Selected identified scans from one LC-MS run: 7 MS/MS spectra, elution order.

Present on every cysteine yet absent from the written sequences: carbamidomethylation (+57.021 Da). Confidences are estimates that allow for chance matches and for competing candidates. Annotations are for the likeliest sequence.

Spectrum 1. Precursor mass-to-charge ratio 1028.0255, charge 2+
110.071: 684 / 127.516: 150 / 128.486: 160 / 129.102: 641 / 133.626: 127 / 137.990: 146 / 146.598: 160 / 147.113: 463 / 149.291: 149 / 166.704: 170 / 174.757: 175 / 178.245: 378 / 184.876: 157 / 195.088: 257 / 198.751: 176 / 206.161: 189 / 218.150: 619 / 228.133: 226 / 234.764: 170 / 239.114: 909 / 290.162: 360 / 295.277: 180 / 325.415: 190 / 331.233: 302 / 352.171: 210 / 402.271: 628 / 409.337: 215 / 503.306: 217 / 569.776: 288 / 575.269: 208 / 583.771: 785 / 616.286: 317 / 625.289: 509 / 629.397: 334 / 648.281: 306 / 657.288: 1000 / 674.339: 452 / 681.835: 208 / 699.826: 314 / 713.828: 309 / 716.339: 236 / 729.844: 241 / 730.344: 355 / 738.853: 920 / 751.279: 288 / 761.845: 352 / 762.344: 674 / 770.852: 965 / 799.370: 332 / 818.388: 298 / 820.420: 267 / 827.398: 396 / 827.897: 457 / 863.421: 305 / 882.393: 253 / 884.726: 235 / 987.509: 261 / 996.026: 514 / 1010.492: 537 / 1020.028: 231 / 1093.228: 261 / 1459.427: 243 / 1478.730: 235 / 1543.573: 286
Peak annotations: 110.071 [H immonium] | 129.102 [y1-H2O] | 147.113 [y1] | 195.088 [int. GH] | 218.150 [y2] | 228.133 [int. IN] | 239.114 [b2] | 331.233 [y3] | 402.271 [y4] | 583.771 [b11^2] | 629.397 [y6] | 648.281 [b12-H2O^2] | 657.288 [b12^2] | 674.339 [b6] | 713.828 [b13^2] | 761.845 [b14-H2O^2] | 762.344 [b14-NH3^2] | 770.852 [b14^2] | 818.388 [b8] | 827.398 [b15^2] | 827.897 [b15^2 13C] | 996.026 [prec-CH4SO^2]
Candidate sequences: {"HTLQGHGSSFNM(ox)INIALAK": "very high"}

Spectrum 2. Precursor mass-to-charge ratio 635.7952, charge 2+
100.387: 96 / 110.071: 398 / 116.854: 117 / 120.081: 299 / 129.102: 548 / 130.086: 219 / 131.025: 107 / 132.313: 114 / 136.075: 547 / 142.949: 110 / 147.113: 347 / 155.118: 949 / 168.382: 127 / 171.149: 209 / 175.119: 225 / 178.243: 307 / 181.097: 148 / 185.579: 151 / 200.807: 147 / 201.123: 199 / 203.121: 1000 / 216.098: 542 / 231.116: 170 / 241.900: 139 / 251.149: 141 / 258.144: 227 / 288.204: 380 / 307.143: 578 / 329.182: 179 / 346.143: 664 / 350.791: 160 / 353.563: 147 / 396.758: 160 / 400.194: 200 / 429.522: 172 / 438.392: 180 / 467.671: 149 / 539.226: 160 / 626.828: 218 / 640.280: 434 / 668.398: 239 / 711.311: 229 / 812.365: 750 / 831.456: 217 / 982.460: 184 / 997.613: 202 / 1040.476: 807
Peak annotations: 129.102 [y1-H2O] | 130.086 [y1-NH3] | 147.113 [y1] | 203.121 [a2] | 231.116 [b2] | 307.143 [y2] | 346.143 [b3] | 539.226 [y4] | 640.280 [y5] | 711.311 [y6] | 812.365 [y7] | 1040.476 [y9]
Candidate sequences: {"VMDLTATTMCK": "very high"}

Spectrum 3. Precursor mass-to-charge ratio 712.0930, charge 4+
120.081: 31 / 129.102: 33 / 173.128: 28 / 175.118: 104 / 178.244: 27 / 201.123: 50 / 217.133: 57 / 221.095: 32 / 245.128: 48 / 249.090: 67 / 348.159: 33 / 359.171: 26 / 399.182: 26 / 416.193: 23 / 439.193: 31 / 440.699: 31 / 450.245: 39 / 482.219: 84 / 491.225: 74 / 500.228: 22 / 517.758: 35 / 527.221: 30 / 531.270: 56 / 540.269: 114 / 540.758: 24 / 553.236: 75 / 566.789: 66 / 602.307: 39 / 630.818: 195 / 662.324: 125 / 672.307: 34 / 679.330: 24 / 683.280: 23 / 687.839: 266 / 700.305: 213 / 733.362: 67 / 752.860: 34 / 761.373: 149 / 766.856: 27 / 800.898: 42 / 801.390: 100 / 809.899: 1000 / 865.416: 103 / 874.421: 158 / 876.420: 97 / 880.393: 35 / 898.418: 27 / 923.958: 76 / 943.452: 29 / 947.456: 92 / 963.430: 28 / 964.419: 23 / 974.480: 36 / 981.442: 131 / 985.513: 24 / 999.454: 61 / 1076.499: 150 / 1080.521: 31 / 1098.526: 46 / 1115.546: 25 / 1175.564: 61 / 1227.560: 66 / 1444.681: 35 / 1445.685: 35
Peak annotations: 120.081 [F immonium] | 173.128 [int. TV-CO] | 175.118 [y1] | 201.123 [int. TV] | 217.133 [int. FP-CO] | 245.128 [int. FP] | 359.171 [int. NFP] | 399.182 [b7^2] | 416.193 [int. PFNG] | 439.193 [b4] | 440.699 [b8-H2O^2] | 491.225 [b9-H2O^2] | 500.228 [b9^2] | 531.270 [y10^2] | 540.269 [y16^3] | 540.758 [b10-H2O^2] | 553.236 [b5] | 566.789 [y11^2] | 602.307 [y12^2] | 630.818 [y13^2] | 672.307 [a6] | 679.330 [y14-NH3^2] | 683.280 [b6-NH3] | 687.839 [y14^2] | 700.305 [b6] | 752.860 [y15-NH3^2] | 761.373 [y15^2] | 800.898 [y16-H2O^2] | 801.390 [y16-NH3^2] | 809.899 [y16^2] | 865.416 [y17-H2O^2] | 874.421 [y17^2] | 880.393 [b8-H2O] | 923.958 [y18^2] | 963.430 [b19-NH3^2] | 974.480 [y19^2] | 981.442 [b9-H2O] | 999.454 [b9] | 1098.526 [b10] | 1115.546 [y11-NH3] | 1227.560 [b11]
Candidate sequences: {"AETHNFPTTVEPFNGAATGTGGEIRDR": "very high"}

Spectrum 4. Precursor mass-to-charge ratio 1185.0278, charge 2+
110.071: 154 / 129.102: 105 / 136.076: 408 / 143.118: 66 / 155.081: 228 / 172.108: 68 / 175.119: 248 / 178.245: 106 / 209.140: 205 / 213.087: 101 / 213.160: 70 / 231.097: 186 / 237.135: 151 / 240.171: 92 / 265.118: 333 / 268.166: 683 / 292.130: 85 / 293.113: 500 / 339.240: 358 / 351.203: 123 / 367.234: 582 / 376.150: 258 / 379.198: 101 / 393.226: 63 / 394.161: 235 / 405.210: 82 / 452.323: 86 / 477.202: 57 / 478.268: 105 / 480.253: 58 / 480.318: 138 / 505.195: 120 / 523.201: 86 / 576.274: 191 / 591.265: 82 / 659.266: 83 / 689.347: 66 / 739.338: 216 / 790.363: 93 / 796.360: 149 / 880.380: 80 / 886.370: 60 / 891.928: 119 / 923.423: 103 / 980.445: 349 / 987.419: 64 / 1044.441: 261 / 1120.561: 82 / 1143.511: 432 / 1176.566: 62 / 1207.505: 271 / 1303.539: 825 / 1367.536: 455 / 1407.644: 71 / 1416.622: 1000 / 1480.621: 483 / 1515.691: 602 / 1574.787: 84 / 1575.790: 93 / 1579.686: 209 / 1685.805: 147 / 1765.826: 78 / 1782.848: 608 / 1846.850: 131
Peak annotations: 136.076 [Y immonium] | 175.119 [y1] | 265.118 [a2] | 268.166 [int. PGL] | 293.113 [b2] | 367.234 [int. PGLV] | 376.150 [b3-H2O] | 394.161 [b3] | 405.210 [y3] | 480.318 [int. PGLVI] | 505.195 [b4-H2O] | 523.201 [b4] | 576.274 [y5] | 659.266 [b6-H2O] | 739.338 [y6] | 790.363 [b7] | 886.370 [y7] | 923.423 [y8-CH4SO] | 980.445 [y9-CH4SO] | 987.419 [y8] | 1044.441 [y9] | 1143.511 [y10-CH4SO] | 1207.505 [y10] | 1303.539 [y11-CH4SO] | 1367.536 [y11] | 1416.622 [y12-CH4SO] | 1480.621 [y12] | 1515.691 [y13-CH4SO] | 1579.686 [y13] | 1685.805 [y15-CH4SO] | 1782.848 [y16-CH4SO] | 1846.850 [y16]
Candidate sequences: {"YETEPGLVICYGTM(ox)YGNTER": "very high"}

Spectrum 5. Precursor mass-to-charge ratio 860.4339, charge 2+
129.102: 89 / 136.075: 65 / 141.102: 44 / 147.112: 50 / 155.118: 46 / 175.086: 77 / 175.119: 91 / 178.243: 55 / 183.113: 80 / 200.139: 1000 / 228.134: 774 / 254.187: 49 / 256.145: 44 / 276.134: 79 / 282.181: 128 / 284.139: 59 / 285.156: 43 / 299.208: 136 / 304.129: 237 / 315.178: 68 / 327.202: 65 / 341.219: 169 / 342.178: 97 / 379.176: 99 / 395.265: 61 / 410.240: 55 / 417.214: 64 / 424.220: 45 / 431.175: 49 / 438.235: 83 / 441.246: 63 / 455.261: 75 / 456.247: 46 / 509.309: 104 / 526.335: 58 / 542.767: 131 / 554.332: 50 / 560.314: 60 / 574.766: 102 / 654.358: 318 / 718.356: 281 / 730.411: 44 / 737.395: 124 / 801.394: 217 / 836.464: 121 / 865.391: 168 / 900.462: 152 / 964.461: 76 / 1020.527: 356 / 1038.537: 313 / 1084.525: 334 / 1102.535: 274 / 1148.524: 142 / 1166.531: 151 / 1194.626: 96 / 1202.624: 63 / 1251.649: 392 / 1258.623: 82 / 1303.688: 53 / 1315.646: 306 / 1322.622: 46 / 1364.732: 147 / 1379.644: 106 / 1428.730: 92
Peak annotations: 175.119 [y1] | 200.139 [a2] | 228.134 [b2] | 341.219 [b3] | 1322.622 [y11] | 1379.644 [y12]
Candidate sequences: {"NIIGEMELDQTLTSR": "high"}

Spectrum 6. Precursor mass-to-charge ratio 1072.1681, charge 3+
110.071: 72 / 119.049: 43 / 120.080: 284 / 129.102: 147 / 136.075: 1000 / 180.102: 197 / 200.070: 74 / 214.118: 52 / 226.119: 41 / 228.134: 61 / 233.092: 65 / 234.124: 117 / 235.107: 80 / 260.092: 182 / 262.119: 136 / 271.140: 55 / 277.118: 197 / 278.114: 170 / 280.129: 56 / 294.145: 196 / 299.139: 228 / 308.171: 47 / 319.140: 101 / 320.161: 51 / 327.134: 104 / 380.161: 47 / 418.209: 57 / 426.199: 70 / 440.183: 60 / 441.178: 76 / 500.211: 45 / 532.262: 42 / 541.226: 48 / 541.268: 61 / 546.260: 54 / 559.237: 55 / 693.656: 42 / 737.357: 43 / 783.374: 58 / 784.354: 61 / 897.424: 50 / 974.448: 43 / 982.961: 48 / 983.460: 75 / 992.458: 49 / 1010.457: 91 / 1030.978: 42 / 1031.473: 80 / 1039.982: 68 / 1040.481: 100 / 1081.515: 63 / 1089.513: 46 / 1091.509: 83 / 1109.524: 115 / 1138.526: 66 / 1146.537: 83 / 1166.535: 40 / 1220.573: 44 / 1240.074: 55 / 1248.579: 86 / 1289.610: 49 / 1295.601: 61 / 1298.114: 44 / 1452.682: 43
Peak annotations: 110.071 [H immonium] | 120.080 [F immonium] | 136.075 [Y immonium] | 214.118 [int. VN] | 228.134 [int. NL] | 262.119 [y2-H2O] | 271.140 [int. GVN] | 278.114 [int. YN] | 280.129 [y2] | 299.139 [int. YY-CO] | 308.171 [int. AHV] | 319.140 [int. NFG] | 320.161 [int. GVY] | 327.134 [int. YY] | 418.209 [int. NFGV] | 426.199 [b4-H2O] | 441.178 [int. YYN] | 541.226 [b5-H2O] | 546.260 [b10-H2O^2] | 559.237 [b5] | 783.374 [b14^2] | 784.354 [b7-H2O] | 897.424 [b16^2] | 974.448 [b18-NH3^2] | 982.961 [b18^2] | 983.460 [b18^2 13C] | 1010.457 [b9] | 1030.978 [b19-H2O^2] | 1031.473 [b19-NH3^2] | 1039.982 [b19^2] | 1040.481 [b19^2 13C] | 1091.509 [b10-H2O] | 1109.524 [b10] | 1295.601 [b11]
Candidate sequences: {"EDKADKDAHVWGVNLDGNNINFGVYYNF": "high"}

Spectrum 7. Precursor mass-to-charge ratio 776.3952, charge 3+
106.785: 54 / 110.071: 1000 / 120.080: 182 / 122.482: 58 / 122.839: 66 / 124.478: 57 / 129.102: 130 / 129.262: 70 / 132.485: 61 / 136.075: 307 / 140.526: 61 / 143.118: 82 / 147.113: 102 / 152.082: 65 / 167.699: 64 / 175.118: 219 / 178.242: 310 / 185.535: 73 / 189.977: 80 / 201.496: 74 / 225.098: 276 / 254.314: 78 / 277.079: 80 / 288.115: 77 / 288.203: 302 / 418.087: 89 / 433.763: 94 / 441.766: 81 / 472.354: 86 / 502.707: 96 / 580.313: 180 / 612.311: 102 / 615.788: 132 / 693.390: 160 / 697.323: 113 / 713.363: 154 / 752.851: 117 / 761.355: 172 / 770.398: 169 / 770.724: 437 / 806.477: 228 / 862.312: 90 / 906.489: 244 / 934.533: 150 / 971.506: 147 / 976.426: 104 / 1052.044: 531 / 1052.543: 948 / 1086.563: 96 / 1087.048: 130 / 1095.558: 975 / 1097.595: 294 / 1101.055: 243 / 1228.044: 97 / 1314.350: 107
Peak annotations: 110.071 [H immonium] | 136.075 [Y immonium] | 175.118 [y1] | 225.098 [b2] | 288.203 [y2] | 502.707 [b8^2] | 580.313 [y4] | 615.788 [b10^2] | 693.390 [y5] | 697.323 [b11^2] | 761.355 [b12^2] | 770.398 [prec-H2O^3] | 770.724 [prec-NH3^3] | 806.477 [y6] | 934.533 [y7] | 1052.044 [y16^2] | 1052.543 [y16^2 13C] | 1086.563 [y17-H2O^2] | 1087.048 [y17-NH3^2] | 1095.558 [y17^2] | 1097.595 [y8]
Candidate sequences: {"HSYESERDILYQILYELR": "very high"}

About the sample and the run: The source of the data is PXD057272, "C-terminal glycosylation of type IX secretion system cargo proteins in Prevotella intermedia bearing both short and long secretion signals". Sample: Prevotella intermedia ATCC 25611 = DSM 20706. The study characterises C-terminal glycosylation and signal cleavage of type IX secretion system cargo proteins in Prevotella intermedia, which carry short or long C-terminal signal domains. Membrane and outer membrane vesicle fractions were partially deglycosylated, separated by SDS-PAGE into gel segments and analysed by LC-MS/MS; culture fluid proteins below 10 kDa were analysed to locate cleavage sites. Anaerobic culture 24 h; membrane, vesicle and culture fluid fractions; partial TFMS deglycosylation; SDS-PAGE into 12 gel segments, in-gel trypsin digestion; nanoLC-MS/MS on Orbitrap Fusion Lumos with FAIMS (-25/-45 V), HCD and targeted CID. Sample details: strain: ATCC 25611; medium: brain-heart infusion and tryptic soy broth with hemin, vitamin K and cysteine; time: 24 h growth. The proteins were cleaved with trypsin. Analysis was carried out on Orbitrap Fusion Lumos.